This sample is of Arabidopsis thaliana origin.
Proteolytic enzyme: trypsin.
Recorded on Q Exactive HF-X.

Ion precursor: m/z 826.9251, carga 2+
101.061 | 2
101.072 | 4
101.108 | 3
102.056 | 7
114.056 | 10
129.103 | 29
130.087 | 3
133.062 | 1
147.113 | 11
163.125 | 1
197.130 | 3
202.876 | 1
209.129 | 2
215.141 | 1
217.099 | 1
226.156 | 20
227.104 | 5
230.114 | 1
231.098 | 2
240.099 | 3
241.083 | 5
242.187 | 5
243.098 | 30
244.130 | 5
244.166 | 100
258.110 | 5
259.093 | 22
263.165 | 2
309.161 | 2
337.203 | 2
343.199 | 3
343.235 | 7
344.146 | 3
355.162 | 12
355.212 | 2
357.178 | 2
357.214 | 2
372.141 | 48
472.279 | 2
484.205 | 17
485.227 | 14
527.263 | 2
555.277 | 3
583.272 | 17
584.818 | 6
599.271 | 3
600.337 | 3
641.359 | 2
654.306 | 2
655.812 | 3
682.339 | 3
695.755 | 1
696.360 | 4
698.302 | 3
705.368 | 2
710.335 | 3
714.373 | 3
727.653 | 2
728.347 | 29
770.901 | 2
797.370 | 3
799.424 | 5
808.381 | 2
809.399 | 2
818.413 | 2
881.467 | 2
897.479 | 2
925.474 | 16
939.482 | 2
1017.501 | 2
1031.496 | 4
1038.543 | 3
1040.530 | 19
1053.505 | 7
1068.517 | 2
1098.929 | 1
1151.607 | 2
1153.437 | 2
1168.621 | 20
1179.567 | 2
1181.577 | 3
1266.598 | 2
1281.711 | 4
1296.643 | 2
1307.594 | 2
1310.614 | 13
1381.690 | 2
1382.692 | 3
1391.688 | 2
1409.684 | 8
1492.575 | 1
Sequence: [+43.0058]-AEEIKNVPEQEVPK (40%)
Fragment ions:
- 101.072: imm(Q)
- 101.108: imm(K)
- 102.056: imm(E)
- 129.103: y1-H2O
- 130.087: y1-NH3
- 147.113: y1
- 226.156: y2-H2O
- 244.166: y2
- 343.235: y3
- 355.162: PEQ internal
- 357.178: QEV internal
- 472.279: y4
- 484.205: PEQE internal
- 527.263: b9++
- 583.272: PEQEV internal
- 600.337: y5
- 655.812: b11++
- 710.335: b6-H2O
- 728.347: b6
- 809.399: b7-H2O
- 818.413: parent-NH3++
- 1053.505: b9
- 1181.577: b10
- 1310.614: b11
- 1381.690: a12
- 1382.692: a12 iso1
- 1391.688: b12-H2O
- 1409.684: b12